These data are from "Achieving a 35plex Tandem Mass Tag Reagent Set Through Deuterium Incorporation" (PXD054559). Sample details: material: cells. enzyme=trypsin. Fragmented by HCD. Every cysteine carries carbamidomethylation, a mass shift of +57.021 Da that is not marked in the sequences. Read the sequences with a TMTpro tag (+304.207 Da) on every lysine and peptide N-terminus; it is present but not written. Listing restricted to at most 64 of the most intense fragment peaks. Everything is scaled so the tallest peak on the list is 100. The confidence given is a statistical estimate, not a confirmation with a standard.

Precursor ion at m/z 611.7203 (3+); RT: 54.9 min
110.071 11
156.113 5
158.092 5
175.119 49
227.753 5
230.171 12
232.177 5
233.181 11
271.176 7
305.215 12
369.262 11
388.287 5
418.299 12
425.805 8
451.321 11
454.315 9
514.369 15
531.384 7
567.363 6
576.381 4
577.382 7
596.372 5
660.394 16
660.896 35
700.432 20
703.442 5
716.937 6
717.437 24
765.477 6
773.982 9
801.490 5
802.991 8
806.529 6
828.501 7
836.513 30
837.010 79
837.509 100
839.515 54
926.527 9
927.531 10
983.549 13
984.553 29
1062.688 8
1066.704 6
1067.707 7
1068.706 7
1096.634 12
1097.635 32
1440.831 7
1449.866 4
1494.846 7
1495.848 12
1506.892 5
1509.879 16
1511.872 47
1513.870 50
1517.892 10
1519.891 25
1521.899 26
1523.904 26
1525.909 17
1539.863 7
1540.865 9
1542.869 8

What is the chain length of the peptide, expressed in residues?
11 residues.

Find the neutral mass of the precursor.
1832.139 Da, i.e. (m/z − 1.00728) × 3.

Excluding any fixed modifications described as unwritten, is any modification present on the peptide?
None to report.

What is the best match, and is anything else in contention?
1. KLGPEGELLIR: 99%

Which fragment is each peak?
158.092 = y1-NH3; 175.119 = y1; 271.176 = y2-NH3; 305.215 = cleaved tag; 369.262 = b1²⁺; 425.805 = b2²⁺; 454.315 = b3²⁺; 514.369 = y4; 567.363 = b5²⁺; 660.394 = b7²⁺; 700.432 = y6; 716.937 = b8²⁺; 926.527 = y8; 927.531 = y8 13C; 983.549 = y9; 1096.634 = y10

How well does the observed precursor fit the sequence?
The expected m/z is 611.7200, making the error +0.5 ppm.

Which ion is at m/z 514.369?
m/z 514.369 is y4: the last 4 residues (LLIR), charge 1+.

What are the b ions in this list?
b1, b2, b3, b5, b7 and b8.